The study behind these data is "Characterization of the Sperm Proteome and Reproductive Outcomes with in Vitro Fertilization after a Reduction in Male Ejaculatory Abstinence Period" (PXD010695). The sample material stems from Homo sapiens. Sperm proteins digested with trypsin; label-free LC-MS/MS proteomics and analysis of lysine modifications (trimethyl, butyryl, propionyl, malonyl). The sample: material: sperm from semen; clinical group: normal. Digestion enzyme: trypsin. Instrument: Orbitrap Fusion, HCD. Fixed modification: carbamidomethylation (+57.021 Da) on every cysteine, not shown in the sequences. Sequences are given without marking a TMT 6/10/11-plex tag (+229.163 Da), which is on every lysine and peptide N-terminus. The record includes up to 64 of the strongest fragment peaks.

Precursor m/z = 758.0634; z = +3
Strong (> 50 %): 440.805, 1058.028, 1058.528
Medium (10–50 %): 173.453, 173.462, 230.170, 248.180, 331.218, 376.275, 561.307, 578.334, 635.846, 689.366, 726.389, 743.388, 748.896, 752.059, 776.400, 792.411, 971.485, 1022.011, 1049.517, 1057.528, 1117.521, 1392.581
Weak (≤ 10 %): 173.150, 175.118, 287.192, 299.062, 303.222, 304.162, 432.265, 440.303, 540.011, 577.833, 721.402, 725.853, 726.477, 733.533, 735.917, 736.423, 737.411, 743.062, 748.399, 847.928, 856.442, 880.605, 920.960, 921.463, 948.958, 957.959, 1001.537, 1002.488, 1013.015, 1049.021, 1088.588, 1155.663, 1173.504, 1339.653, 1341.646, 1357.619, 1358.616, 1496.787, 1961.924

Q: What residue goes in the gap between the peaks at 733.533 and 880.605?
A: The gap equals 147.072 and corresponds to phenylalanine (F), which has a residue mass of 147.068.

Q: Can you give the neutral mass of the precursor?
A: Applying (m/z − 1.00728) × 3 yields 2271.168 Da.

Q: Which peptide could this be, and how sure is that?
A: TTQ[Deamidated]QSPEDCDFKK
Posterior probability: 0.99
Other contenders: none found

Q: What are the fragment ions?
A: 230.170 (tag ion); 303.222 (a1); 331.218 (b1); 376.275 (y1); 432.265 (b2); 440.805 (y3++); 561.307 (b3); 578.334 (y5++); 635.846 (y6++); 689.366 (b4); 733.533 (y2); 748.399 (a5); 748.896 (y8++); 752.059 (parent-H2O+++); 776.400 (b5); 792.411 (y9++); 847.928 (y10-NH3++); 856.442 (y10++); 880.605 (y3); 920.960 (y11++); 921.463 (y11++ isotope); 948.958 (b12++); 971.485 (y12++); 1002.488 (b7); 1117.521 (b8); 1155.663 (y5); 1392.581 (b10); 1496.787 (y8)